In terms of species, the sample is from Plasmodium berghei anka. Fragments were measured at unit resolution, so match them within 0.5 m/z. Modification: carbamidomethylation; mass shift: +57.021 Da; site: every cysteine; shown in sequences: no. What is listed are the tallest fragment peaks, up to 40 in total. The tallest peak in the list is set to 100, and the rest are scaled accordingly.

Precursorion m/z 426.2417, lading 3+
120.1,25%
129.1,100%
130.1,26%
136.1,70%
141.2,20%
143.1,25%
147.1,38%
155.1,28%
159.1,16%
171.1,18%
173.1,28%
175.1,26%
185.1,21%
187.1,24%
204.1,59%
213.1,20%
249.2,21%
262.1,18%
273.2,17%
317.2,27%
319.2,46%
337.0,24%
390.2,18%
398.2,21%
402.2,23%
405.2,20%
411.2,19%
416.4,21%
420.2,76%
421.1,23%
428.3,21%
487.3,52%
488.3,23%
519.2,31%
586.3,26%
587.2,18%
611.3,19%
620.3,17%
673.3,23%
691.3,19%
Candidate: KTSVAVATVTN(deam)GK
Assignment confidence: 0.99
Mods: deamidation on N11
Formula: C54H97N15O20
Error: -0.1 ppm
Share of listed intensity explained: 55%
Residues whose order the peaks leave open: K1-S3, V4-A5
Interpreted peaks:
- 129.1: y1-H2O
- 420.2: y4
- 204.1: y2
- 487.3: b5
- 319.2: y3
- 147.1: y1
- 519.2: y5
- 317.2: b3
- 586.3: b6
- 187.1: y2-NH3
- 673.3: y7-H2O
- 402.2: y4-H2O
- 488.3: b5 13C
- 421.1: y4 13C
- 213.1: b2-NH3
- 691.3: y7
- 620.3: y6
- 159.1: b3++